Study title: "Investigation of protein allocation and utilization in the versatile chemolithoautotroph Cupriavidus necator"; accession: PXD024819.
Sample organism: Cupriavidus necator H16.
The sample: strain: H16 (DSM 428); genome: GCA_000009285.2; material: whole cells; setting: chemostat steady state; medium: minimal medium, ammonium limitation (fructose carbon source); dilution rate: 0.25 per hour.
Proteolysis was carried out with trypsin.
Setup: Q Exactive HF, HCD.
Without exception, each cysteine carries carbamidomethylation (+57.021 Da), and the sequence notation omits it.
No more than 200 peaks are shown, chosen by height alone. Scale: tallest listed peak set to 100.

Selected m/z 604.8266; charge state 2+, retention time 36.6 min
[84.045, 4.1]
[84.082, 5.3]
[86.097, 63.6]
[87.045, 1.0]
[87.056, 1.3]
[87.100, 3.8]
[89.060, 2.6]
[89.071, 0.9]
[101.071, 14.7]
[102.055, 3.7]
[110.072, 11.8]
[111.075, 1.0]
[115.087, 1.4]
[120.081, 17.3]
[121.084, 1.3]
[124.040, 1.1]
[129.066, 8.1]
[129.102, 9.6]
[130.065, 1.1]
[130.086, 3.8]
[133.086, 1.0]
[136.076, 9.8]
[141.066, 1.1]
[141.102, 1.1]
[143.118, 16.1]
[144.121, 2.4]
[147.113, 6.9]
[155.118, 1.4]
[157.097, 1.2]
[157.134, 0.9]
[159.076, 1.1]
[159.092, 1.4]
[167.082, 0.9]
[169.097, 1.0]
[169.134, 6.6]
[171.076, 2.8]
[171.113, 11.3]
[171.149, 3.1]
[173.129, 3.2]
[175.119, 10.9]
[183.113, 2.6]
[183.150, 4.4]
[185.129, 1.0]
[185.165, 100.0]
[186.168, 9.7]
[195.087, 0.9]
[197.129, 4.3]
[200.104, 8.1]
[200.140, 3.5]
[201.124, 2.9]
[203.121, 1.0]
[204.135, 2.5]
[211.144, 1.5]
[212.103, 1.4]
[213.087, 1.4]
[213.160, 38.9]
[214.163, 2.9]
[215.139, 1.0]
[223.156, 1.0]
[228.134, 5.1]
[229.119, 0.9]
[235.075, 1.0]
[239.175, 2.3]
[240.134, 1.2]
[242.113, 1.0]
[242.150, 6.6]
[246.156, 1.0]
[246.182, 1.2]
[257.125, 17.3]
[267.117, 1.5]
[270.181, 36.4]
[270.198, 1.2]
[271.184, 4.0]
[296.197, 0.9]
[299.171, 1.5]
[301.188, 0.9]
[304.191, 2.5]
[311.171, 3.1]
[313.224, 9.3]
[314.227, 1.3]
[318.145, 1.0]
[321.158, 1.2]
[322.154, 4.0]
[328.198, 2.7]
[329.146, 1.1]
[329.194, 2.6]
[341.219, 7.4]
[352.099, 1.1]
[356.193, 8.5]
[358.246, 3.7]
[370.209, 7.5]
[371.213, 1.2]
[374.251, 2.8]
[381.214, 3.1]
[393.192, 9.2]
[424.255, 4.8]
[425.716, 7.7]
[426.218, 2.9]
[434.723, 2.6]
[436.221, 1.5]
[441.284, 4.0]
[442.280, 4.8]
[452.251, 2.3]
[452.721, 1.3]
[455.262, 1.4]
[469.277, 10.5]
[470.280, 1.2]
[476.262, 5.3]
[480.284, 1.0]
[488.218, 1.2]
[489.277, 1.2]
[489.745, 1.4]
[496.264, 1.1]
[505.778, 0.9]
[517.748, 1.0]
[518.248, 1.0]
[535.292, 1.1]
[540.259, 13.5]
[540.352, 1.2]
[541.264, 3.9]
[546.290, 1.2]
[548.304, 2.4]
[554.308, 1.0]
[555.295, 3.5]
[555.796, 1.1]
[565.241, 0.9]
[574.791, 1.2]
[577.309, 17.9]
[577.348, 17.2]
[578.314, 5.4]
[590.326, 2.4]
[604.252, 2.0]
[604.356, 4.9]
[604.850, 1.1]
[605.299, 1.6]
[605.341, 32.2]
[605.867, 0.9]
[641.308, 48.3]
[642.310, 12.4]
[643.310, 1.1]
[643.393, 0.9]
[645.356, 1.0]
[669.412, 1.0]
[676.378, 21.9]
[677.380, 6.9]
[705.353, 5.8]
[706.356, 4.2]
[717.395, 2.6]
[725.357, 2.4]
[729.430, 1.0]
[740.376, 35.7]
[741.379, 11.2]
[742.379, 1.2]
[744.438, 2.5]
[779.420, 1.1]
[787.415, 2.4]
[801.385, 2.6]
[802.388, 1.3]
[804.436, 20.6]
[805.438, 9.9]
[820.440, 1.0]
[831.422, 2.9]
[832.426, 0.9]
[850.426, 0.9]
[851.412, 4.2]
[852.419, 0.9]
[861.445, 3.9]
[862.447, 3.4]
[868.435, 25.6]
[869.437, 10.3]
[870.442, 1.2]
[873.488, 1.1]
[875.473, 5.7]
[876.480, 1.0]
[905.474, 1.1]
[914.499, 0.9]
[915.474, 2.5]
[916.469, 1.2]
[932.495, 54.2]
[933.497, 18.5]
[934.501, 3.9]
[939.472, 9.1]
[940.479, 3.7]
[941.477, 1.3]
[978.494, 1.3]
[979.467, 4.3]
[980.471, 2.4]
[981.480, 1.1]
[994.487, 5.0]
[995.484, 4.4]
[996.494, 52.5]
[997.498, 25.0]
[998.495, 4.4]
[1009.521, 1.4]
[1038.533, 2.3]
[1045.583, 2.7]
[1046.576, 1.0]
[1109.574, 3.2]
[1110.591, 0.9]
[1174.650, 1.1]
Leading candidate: VLGAQVTFAM[Oxidation]R (confidence 0.99)
Chemical formula: C53H89N15O15S
Monoisotopic mass: 1207.6383 Da
Precursor mass error: +0.3 ppm
Bonds covered: 10 of 10
Protein match: VOC family protein (H16_B1645, Q0K0P4)
Taxon: Cupriavidus necator
Annotation: 175.119 -> y(1) +R, 322.154 -> y(2) +M[Oxidation], 393.192 -> y(3) +A, 540.259 -> y(4) +F, 641.308 -> y(5) +T, 321.158 -> y(5)^2, 740.376 -> y(6) +V, 868.435 -> y(7) +Q, 434.723 -> y(7)^2, 939.472 -> y(8) +A, 996.494 -> y(9) +G, 1109.574 -> y(10) +L, 555.295 -> y(10)^2, 213.160 -> b(2) +VL, 270.181 -> b(3) +G, 341.219 -> b(4) +A, 469.277 -> b(5) +Q, 329.194 -> y(3)-64, 476.262 -> y(4)-64, 577.309 -> y(5)-64, 676.378 -> y(6)-64, 804.436 -> y(7)-64, 850.426 -> y(7)-18, 851.412 -> y(7)-17, 425.716 -> y(7)-18^2, 875.473 -> y(8)-64, 932.495 -> y(9)-64, 979.467 -> y(9)-17, 489.745 -> y(9)-18^2, 1045.583 -> y(10)-64, 546.290 -> y(10)-18^2, 452.251 -> b(5)-17, 185.165 -> a(2), 313.224 -> a(4), 441.284 -> a(5), 129.066 -> internal-GA, 143.118 -> internal-LG-28, 171.113 -> internal-LG, 173.129 -> internal-VT-28, 183.113 -> internal-VT-18, 200.104 -> internal-AQ, 200.140 -> internal-QV-28, 201.124 -> internal-VT, 228.134 -> internal-QV, 242.150 -> internal-LGA, 257.125 -> internal-GAQ, 299.171 -> internal-AQV, 356.193 -> internal-GAQV, 370.209 -> internal-LGAQ, 84.045 -> Imm-Q-17, 86.097 -> Imm-L/I, 101.071 -> Imm-Q, 120.081 -> Imm-F, 87.100 -> Imm-L/I 13C, 121.084 -> Imm-F 13C, 144.121 -> internal-LG-28 13C, 186.168 -> a(2) 13C, 214.163 -> b(2) 13C, 271.184 -> b(3) 13C, 314.227 -> a(4) 13C, 371.213 -> internal-LGAQ 13C, 426.218 -> y(7)-18^2 13C, 470.280 -> b(5) 13C, 541.264 -> y(4) 13C, 555.796 -> y(10)^2 13C, 578.314 -> y(5)-64 13C, 642.310 -> y(5) 13C, 643.310 -> y(5) 13C2, 677.380 -> y(6)-64 13C, 741.379 -> y(6) 13C, 742.379 -> y(6) 13C2, 805.438 -> y(7)-64 13C, 852.419 -> y(7)-17 13C, 869.437 -> y(7) 13C, 870.442 -> y(7) 13C2, 876.480 -> y(8)-64 13C, 933.497 -> y(9)-64 13C, 934.501 -> y(9)-64 13C2, 940.479 -> y(8) 13C, 941.477 -> y(8) 13C2, 980.471 -> y(9)-17 13C, 981.480 -> y(9)-17 13C2, 997.498 -> y(9) 13C, 998.495 -> y(9) 13C2